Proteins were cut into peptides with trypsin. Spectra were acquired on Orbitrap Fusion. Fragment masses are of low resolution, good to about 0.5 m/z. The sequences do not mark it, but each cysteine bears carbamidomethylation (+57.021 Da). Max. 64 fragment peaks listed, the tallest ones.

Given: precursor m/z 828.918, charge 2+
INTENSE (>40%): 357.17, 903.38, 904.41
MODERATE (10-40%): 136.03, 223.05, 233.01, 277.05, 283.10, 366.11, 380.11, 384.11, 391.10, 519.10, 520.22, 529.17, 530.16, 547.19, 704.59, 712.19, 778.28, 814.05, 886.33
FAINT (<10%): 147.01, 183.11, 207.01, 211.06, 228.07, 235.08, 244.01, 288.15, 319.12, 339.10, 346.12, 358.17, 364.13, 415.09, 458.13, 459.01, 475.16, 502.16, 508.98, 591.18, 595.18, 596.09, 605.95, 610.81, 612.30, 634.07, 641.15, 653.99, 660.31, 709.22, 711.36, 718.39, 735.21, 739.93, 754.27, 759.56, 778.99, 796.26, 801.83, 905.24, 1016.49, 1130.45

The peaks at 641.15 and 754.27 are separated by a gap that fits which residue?
The separation is 113.12, consistent with leucine or isoleucine (L/I) at residue mass 113.08.

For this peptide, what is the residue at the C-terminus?
K = lysine.

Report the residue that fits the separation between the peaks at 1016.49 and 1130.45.
Difference 113.96, in line with asparagine (N) (residue mass 114.04).

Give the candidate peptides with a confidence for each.
* YSFENIPANTYPIK: 0.99

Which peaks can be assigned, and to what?
m/z 147.01: y1
m/z 223.05: a2
m/z 233.01: b2-H2O
m/z 339.10: y3-H2O
m/z 357.17: y3
m/z 358.17: y3 M+1
m/z 380.11: b3-H2O
m/z 502.16: y4-H2O
m/z 641.15: b5
m/z 718.39: y6-NH3
m/z 735.21: y6
m/z 754.27: b6
m/z 886.33: y8-NH3
m/z 903.38: y8
m/z 904.41: y8 M+1
m/z 1016.49: y9
m/z 1130.45: y10

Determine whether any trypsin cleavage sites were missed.
No site was missed.

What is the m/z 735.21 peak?
m/z 735.21 corresponds to y6, i.e. the last 6 residues (NTYPIK), charge 1+.

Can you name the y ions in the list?
y1, y3, y6, y8, y9 and y10.